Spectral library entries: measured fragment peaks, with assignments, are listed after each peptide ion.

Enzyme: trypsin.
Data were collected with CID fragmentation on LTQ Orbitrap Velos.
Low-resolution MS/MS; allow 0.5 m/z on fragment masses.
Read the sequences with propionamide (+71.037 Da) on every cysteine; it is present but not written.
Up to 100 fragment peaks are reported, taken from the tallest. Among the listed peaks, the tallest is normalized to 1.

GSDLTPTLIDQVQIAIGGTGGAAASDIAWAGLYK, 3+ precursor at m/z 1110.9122
474.34|0.067 = b5, 480.32|0.154 = y4, 551.29|0.176 = y5, 672.40|0.085 = b7, 727.28|0.064, 737.34|0.771 = y6, 738.48|0.193 = y6 M+1, 767.39|0.066 = b8-H2O, 768.26|0.094, 777.44|0.095,
785.40|0.145 = b8, 795.99|0.073 = y17-H2O^2, 808.44|0.189 = y7, 833.85|0.123 = y18^2 or b16^2, 880.65|0.159, 890.11|0.084 = y19^2, 898.56|0.334 = b9, 899.52|0.089 = b9 M+1, 916.68|0.060 = y20-H2O^2, 921.64|0.099 = y8,
922.65|0.105, 925.83|0.183 = y20^2, 929.53|0.074, 1008.63|0.081, 1024.89|0.076, 1026.30|0.070, 1036.65|0.316 = y9, 1037.59|0.156 = y9 M+1, 1042.62|0.063, 1046.61|0.069,
1069.41|0.240 = b23^2, 1079.13|0.079, 1080.76|0.110, 1093.07|0.123, 1095.54|0.058, 1123.52|0.240 = y10 or b11-H2O, 1124.48|0.094, 1125.59|0.098, 1142.65|0.061, 1148.47|0.058 = b25^2,
1149.18|0.059, 1150.67|0.058 = y24-H2O^2, 1159.75|0.060 = y24^2, 1192.84|0.102, 1194.72|0.499 = y11, 1195.69|0.180 = y11 M+1, 1196.90|0.080, 1206.46|0.096, 1217.41|0.304 = y25^2, 1240.73|0.164 = b12,
1241.65|0.066 = b12 M+1, 1253.36|0.088 = b27-H2O^2, 1262.25|0.238 = b27^2, 1263.07|0.077, 1265.70|0.300 = y12, 1266.63|0.160 = y12 M+1, 1273.97|0.243 = y26^2, 1287.88|0.060, 1289.16|0.298, 1297.97|1.000 = b28^2,
1298.76|0.098, 1352.66|0.060, 1354.96|0.062, 1356.53|0.073, 1368.65|0.125 = b13, 1369.91|0.081, 1391.14|0.506 = b29^2, 1391.91|0.082, 1393.83|0.116 = y14, 1394.74|0.078 = y14 M+1,
1396.95|0.117, 1417.65|0.060, 1420.69|0.479, 1426.47|0.468 = b30^2, 1427.34|0.205, 1429.90|0.461, 1446.34|0.086, 1454.99|0.461 = b31^2, 1455.79|0.132, 1463.81|0.094 = b14-H2O,
1481.81|0.323 = b14, 1482.81|0.140 = b14 M+1, 1511.28|0.352 = b32^2, 1512.09|0.214, 1552.67|0.099 = b15, 1553.81|0.090 = b15 M+1, 1584.19|0.083, 1593.17|0.349 = b33^2, 1593.80|0.094 = y32^2, 1648.95|0.095,
1665.11|0.062, 1665.94|0.335 = y18 or b16, 1666.94|0.277, 1723.23|0.062, 1724.00|0.100, 1734.87|0.099, 1862.91|0.065, 1881.01|0.082 = b19, 1884.04|0.072, 1937.90|0.083 = b20
Probability: 99%